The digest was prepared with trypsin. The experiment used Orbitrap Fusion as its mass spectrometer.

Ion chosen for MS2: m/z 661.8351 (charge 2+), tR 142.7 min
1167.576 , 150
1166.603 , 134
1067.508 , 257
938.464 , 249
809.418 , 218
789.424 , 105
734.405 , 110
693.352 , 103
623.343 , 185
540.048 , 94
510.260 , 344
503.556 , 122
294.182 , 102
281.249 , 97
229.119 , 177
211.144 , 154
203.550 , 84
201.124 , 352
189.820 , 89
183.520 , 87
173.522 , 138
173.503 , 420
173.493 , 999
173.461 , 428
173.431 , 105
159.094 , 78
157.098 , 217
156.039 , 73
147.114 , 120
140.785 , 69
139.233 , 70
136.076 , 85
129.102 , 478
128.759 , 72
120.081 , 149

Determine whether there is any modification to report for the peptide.
No reportable modification.

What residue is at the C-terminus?
The residue is lysine (K).

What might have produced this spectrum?
GVVEEWLSEFK
Probability: 0.99

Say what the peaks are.
120.081 → imm(F)
129.102 → a2
147.114 → y1
157.098 → b2
159.094 → imm(W)
294.182 → y2
510.260 → y4
623.343 → y5
809.418 → y6
938.464 → y7
1067.508 → y8

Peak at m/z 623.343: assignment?
Peak m/z 623.343 -> y5: the last 5 residues (LSEFK), charge 1+.

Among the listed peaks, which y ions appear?
y1, y2, y4, y5, y6, y7 and y8.

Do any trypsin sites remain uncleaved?
Zero missed sites.